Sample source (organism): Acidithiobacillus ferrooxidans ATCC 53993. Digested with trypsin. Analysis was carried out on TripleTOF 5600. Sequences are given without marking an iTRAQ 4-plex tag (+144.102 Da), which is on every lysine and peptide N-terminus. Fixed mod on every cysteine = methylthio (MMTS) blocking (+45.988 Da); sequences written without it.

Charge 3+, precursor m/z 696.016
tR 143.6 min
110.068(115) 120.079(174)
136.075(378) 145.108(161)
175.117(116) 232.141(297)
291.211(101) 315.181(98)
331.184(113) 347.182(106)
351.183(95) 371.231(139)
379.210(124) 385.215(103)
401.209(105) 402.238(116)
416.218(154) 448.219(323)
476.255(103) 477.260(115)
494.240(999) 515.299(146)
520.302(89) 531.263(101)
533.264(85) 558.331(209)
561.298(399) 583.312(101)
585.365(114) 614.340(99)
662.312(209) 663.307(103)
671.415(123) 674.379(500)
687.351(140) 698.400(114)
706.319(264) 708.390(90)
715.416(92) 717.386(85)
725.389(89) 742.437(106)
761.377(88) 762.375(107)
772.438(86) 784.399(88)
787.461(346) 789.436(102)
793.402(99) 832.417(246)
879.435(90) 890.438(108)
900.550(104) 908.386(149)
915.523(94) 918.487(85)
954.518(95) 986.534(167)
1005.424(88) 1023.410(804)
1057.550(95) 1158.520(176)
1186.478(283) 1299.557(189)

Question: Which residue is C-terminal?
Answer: Arginine, written R.

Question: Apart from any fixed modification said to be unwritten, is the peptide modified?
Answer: No, there is none to report.

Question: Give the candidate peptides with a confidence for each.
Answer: SFDPDSDDYLILLSEGR
Confidence: 0.99
Not ruled out: -

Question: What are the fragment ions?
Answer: b3 (494.240); b8 (1023.410); y6 (674.379); y5 (561.298); imm. Y (136.075); y7 (787.461); y4 (448.219); b1 (232.141); b9 (1186.478); b5 (706.319); b10 (1299.557); imm. F (120.079); intact tag (145.108); b7 (908.386); b2 (379.210); y1 (175.117); y8 (900.550)

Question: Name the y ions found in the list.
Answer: y1, y4, y5, y6, y7 and y8.